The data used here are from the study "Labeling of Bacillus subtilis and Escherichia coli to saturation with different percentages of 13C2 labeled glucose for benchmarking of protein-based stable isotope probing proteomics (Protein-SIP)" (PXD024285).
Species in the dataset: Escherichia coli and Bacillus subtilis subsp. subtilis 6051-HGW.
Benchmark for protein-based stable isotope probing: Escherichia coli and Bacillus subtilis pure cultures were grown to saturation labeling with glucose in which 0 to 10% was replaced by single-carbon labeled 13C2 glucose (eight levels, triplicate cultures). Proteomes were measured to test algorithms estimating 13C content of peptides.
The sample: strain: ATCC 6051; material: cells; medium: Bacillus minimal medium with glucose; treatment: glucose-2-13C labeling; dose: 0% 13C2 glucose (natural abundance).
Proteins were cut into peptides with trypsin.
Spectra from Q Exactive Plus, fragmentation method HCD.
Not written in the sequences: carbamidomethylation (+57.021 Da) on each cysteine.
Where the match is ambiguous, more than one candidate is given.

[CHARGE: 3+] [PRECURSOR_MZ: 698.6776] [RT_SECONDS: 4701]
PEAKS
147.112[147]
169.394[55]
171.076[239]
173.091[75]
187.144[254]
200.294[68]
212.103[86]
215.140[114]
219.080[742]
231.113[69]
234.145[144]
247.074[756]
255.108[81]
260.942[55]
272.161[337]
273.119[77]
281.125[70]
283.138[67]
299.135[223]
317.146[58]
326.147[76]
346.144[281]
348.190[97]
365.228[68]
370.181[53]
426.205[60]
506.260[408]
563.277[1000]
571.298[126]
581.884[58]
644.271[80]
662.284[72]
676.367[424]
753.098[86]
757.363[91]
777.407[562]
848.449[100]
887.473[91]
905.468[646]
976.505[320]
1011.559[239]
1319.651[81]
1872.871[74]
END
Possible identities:
  DMVSQTIAGGSAAGATIGGTNSK, probability 0.99
Modified residues: none
Elemental formula: C84H144N26O34S
Mass error: +2.4 ppm
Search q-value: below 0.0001
Protein match: Flagellar basal-body rod protein FlgG (flgG, P23446)
Position in protein: 43-65
Neutral mass: 2093.011 Da
Stretches of unproven order: D1-M2, S4-T6, A8-A12, G19-T20
Matched peaks:
y1	147.112
y2	234.145
y3	348.190
y5	506.260
y6	563.277
y7	676.367
y8	777.407
y9	848.449
y10	905.468
y11	976.505
y16	1319.651
b2	247.074
b3	346.144
b6	662.284
y10-18	887.473
b6-18	644.271
b7-18	757.363
a2	219.080
int(AT)	173.091
int(TI-28)	187.144
int(TI)	215.140
int(GTN-18)	255.108
int(TIG)	272.161
int(GTN)	273.119
int(SQT-18)	299.135
int(SQT)	317.146